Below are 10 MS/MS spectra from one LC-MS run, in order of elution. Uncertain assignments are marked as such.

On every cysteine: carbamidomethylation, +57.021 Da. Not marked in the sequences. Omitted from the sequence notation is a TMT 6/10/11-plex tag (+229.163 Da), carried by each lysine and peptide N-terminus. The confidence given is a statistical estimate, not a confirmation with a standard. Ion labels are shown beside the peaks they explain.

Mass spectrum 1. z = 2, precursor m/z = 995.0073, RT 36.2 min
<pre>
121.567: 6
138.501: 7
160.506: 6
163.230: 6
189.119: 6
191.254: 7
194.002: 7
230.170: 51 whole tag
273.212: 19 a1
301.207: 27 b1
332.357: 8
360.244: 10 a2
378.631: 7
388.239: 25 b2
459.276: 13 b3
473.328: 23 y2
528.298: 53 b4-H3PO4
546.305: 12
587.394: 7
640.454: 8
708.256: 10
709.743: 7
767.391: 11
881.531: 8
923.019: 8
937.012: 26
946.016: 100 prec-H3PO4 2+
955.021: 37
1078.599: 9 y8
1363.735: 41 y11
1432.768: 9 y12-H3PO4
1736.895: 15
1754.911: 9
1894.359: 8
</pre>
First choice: ASAS(ph)PSTSSTSSRPK (0.85)
Modified residues: phosphorylation on S4; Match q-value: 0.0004; Taxon: Homo sapiens; Precursor neutral mass: 1988.000 Da

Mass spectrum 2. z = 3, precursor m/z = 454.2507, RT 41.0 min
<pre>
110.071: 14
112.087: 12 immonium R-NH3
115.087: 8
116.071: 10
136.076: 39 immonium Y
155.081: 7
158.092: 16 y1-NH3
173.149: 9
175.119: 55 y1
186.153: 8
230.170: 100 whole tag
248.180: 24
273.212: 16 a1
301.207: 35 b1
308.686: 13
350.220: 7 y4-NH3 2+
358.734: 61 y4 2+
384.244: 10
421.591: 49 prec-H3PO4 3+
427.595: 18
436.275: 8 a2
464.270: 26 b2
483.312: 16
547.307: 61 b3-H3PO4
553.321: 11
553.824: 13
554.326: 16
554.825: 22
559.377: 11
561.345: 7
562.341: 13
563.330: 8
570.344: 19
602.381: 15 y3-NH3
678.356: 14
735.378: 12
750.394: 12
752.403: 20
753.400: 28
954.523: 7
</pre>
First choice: AYT(ph)PSKR (0.98)
Modified residues: phosphorylation on T3; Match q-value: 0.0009; Taxon: Homo sapiens; Precursor neutral mass: 1359.730 Da

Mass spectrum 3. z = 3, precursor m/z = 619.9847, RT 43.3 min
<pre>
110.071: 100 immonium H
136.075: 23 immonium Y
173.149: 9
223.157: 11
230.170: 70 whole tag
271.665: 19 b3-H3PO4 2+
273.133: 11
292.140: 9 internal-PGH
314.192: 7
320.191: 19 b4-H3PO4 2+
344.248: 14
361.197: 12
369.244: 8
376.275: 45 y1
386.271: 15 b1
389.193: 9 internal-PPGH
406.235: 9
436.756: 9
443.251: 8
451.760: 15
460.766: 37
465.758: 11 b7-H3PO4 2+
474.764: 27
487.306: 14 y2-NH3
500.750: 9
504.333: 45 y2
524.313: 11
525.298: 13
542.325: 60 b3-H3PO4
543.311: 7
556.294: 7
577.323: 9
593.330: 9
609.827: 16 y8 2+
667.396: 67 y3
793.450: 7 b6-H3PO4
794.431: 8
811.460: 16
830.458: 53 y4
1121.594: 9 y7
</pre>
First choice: RSS(ph)PPGHYYQK (0.90); alternatively RS(ph)SPPGHYYQK (0.05)
Too few site-determining ions to place the modification firmly.
Modified residues: phosphorylation on S3; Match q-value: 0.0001; Taxon: Homo sapiens; Precursor neutral mass: 1856.932 Da

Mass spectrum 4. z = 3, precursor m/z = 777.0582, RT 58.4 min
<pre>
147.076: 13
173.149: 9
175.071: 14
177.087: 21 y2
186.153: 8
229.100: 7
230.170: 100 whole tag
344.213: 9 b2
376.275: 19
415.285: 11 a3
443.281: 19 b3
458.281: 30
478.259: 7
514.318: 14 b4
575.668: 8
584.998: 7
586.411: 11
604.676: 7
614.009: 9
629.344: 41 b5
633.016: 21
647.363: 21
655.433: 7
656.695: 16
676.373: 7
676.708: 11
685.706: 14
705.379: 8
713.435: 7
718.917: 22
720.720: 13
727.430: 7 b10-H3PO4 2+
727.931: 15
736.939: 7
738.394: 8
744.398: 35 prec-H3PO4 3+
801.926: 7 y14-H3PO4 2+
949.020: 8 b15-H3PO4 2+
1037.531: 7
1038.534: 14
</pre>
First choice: GGVADS(ph)RELKPMASGASSA (0.70); alternatively GGVADSRELKPMAS(ph)GASSA (0.15)
Too few site-determining ions to place the modification firmly.
Taxon: Homo sapiens; Precursor neutral mass: 2328.153 Da

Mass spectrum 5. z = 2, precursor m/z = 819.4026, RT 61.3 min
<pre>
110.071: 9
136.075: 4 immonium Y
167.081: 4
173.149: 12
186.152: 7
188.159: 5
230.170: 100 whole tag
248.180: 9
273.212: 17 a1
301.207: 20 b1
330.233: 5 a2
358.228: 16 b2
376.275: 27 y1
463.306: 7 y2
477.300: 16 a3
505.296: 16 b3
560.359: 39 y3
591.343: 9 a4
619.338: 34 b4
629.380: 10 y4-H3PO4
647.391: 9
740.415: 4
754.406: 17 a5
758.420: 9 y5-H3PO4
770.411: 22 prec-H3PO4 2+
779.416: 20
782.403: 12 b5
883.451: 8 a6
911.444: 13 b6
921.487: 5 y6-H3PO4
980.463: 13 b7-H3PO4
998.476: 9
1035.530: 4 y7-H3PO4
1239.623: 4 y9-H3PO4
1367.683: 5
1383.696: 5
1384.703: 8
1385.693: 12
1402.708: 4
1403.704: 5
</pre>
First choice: AGFNYES(ph)PSK (0.99)
Modified residues: phosphorylation on S7; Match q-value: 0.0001; Taxon: Homo sapiens; Precursor neutral mass: 1636.791 Da

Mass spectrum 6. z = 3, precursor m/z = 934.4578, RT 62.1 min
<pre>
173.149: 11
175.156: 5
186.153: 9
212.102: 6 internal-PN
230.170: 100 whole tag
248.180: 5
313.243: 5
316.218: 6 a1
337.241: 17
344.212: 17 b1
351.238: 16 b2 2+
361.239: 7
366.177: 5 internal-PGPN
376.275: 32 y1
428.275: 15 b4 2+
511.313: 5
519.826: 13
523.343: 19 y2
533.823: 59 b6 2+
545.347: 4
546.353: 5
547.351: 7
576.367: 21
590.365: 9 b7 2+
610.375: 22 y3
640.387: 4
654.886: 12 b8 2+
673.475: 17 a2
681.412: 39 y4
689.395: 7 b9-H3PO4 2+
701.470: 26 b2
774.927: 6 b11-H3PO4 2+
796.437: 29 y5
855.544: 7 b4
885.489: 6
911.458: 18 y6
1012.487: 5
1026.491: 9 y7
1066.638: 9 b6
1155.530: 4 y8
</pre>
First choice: NKPGPNIES(ph)GNEDDDASFK (0.99)
Modified residues: phosphorylation on S9; Taxon: Homo sapiens; Precursor neutral mass: 2800.352 Da

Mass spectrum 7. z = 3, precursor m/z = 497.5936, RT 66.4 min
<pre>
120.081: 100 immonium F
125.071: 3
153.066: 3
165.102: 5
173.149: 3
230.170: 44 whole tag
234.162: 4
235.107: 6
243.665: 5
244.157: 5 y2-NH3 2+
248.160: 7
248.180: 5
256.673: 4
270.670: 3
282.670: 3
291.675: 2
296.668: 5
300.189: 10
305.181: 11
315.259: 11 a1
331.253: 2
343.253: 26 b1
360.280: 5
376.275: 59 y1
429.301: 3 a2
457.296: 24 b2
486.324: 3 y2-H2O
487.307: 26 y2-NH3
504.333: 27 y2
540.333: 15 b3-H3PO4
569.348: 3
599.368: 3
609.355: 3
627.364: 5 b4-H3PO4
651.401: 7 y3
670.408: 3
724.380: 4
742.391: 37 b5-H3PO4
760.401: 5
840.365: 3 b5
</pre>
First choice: LNT(ph)SDFQK (0.95)
Modified residues: phosphorylation on T3; Taxon: Homo sapiens; Precursor neutral mass: 1489.759 Da

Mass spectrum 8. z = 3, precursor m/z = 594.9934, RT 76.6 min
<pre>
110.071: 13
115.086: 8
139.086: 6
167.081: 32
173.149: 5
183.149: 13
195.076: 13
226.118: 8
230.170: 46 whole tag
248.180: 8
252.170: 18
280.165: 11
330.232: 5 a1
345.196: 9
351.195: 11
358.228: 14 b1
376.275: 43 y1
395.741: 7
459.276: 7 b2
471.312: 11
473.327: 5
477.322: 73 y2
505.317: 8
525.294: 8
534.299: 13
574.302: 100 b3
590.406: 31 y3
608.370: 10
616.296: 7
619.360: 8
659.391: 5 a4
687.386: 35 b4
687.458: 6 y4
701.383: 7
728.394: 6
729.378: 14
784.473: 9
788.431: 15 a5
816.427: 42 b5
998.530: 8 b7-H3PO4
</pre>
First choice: QTDLELS(ph)PLTK (0.99)
Modified residues: phosphorylation on S7; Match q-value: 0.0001; Taxon: Homo sapiens; Precursor neutral mass: 1781.958 Da

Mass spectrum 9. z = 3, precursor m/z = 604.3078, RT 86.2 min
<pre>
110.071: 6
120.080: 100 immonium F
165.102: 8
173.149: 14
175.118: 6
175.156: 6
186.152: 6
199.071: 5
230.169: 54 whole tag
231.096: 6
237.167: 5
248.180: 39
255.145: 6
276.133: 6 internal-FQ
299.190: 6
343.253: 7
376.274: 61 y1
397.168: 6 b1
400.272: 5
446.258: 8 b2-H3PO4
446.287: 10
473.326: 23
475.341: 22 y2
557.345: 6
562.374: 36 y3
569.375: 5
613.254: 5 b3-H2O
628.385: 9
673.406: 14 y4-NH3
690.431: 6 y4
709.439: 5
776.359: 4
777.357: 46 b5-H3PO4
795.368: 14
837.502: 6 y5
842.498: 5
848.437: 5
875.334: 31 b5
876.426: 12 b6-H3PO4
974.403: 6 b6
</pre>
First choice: S(ph)FSEDVFQSVK (0.98)
Modified residues: phosphorylation on S1; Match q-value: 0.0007; Taxon: Homo sapiens; Precursor neutral mass: 1809.902 Da

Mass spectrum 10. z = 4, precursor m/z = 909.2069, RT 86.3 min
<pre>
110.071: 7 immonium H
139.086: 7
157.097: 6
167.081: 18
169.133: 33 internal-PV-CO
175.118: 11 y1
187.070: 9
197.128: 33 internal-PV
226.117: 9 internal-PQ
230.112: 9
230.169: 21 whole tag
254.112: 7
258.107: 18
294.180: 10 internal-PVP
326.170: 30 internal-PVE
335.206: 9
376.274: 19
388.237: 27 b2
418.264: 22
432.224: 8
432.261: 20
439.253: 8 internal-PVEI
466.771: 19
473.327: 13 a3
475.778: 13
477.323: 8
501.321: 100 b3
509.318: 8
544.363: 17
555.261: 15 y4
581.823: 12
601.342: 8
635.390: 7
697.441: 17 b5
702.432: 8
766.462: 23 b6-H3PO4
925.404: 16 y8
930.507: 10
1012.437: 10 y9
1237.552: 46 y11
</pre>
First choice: SALPVS(ph)PSISSAPVPVEIENLPQSPGTDQHDR (0.85)
Modified residues: phosphorylation on S6; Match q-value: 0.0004; Taxon: Homo sapiens; Precursor neutral mass: 3632.798 Da

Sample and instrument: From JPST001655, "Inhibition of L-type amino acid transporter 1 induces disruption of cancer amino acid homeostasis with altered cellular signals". The sample comes from Homo sapiens. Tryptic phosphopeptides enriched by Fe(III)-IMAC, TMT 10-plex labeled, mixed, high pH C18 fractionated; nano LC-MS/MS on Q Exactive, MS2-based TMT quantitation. Experimental condition: material: biliary tract cancer cells; strain: KKU-100; time: 15 min; extract: Fe(III)-IMAC phosphopeptide enrichment. The digestion used trypsin. Spectra were acquired on Q Exactive.